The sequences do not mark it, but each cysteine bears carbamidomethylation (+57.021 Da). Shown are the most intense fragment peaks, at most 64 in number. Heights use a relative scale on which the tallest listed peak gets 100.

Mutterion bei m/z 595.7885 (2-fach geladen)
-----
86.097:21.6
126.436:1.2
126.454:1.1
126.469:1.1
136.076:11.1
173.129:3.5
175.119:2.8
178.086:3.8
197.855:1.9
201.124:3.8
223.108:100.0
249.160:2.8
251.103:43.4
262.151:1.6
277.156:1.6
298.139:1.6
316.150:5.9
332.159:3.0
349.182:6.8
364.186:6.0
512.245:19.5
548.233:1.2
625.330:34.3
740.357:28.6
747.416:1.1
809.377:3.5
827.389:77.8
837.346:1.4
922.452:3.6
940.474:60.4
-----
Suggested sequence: SYLSDLYSSR 99%
Elemental formula: C52H79N13O19
Mass error: +0.8 ppm
Backbone bonds with an ion: 8 of 9
Source protein: NAD-dependent epimerase/dehydratase domain-containing protein (SMACR_06898, A0A8S8ZZ93)
Position in protein: 66-75
Peptide ends: one end was not made by the enzyme
Order taken from the database: S1-Y2
Annotation: imm L/I at 86.097, imm Y at 136.076, int(LS-CO) at 173.129, y(1) at 175.119, int(LS) at 201.124, a(2) at 223.108, int(YL-CO) at 249.160, b(2) at 251.103, y(2) at 262.151, int(YL) at 277.156, int(LSD-H2O) at 298.139, int(LSD) at 316.150, y(3)-NH3 at 332.159, y(3) at 349.182, b(3) at 364.186, y(4) at 512.245, b(5)-H2O at 548.233, y(5) at 625.330, y(6) at 740.357, y(7)-H2O at 809.377, y(7) at 827.389, y(8) at 940.474

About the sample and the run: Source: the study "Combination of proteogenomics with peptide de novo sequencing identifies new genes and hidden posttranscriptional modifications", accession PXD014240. Derived from Sordaria macrospora. Sample details: strain: R19027 (wild type); genotype: wild type; genome: PRJNA391581; material: mycelium; time: 7 days; medium: BMM liquid medium; method: trypsin digestion, pH 8. The enzyme used for digestion was trypsin.